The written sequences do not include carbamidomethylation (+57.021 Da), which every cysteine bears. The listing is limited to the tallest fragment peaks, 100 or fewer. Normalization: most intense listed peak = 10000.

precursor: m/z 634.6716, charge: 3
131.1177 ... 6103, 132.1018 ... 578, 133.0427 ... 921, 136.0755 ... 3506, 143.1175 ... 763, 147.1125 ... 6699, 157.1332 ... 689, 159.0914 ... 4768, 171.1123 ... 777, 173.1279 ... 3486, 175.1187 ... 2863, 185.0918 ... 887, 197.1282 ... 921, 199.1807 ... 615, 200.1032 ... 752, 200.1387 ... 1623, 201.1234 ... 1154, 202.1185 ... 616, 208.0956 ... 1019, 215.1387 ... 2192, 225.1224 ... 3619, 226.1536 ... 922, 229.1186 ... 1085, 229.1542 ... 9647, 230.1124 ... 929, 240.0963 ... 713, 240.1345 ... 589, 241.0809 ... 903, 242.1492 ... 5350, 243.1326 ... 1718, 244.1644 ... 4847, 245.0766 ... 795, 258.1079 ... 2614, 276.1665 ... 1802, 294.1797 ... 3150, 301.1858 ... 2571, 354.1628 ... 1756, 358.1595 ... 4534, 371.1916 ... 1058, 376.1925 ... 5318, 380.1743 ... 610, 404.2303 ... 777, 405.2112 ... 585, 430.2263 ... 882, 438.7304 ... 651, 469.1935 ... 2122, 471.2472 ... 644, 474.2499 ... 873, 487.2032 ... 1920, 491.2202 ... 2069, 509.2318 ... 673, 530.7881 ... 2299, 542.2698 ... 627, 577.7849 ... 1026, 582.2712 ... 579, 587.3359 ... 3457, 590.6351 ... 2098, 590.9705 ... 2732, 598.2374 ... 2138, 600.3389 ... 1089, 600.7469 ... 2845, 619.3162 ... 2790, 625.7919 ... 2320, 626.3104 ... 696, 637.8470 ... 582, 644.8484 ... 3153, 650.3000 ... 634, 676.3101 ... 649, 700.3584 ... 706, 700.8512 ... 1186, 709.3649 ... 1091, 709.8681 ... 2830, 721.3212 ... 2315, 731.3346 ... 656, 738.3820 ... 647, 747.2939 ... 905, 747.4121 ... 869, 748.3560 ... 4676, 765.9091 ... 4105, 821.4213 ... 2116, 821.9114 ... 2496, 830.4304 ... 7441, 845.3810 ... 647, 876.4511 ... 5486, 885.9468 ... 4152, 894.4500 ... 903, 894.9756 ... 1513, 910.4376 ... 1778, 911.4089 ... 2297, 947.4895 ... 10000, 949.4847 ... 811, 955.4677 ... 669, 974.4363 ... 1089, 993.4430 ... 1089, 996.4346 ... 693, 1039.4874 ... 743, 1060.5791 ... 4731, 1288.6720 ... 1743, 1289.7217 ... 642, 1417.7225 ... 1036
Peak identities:
| m/z | ion |
|---|---|
| 947.4895 | y8 |
| 830.4304 | y14^2 |
| 876.4511 | y7 |
| 242.1492 | b2 |
| 376.1925 | y3 |
| 1060.5791 | y9 |
| 748.3560 | y6 |
| 358.1595 | int(LED) |
| 885.9468 | y15-NH3^2 |
| 765.9091 | y13^2 |
| 225.1224 | b2-NH3 |
| 587.3359 | y10^2 |
| 644.8484 | y11^2 |
| 175.1187 | y1 |
| 709.8681 | y12^2 isotope |
| 619.3162 | y5 |
| 258.1079 | int(QE) |
| 821.9114 | y14-NH3^2 |
| 530.7881 | y9^2 |
| 215.1387 | int(EL-CO) |
| 821.4213 | y14-H2O^2 |
| 491.2202 | y4 |
| 487.2032 | int(ELED) |
| 354.1628 | b3-NH3 |
| 1288.6720 | y11 |
| 243.1326 | int(EL) |
| 200.1387 | int(AK) |
| 700.8512 | y12-NH3^2 |
| 201.1234 | int(DL-CO) |
| 709.3649 | y12^2 |
| 229.1186 | int(DL) |
| 371.1916 | b3 |
| 1417.7225 | y12 |
| 230.1124 | int(QE-CO) |
| 894.4500 | y15^2 |
| 474.2499 | y8^2 |
| 245.0766 | int(ED) |
| 240.0963 | int(QE-H2O) |
| 700.3584 | y12-H2O^2 |
| 731.3346 | y6-NH3 |
| 438.7304 | y7^2 |
| 471.2472 | int(LEDL) |
Shortlist: {"IQELEDLLAKEKDNSR as its M+1 isotope": "fairly confident"}
Modified residues: none | Elemental formula: C80H137N23O30 | Monoisotopic mass: 1899.9902 Da | Matched intensity: 53% | Bonds covered: 14 of 15 | Neutral mass: 1900.993 Da (M+1 peak)

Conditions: The biological material was derived from Homo sapiens. Sample details: clinical group: rheumatoid arthritis; material: CD19+ B cells; method: LC-MS/MS Q Exactive. Proteins were cut into peptides with trypsin. Fragmentation used: HCD.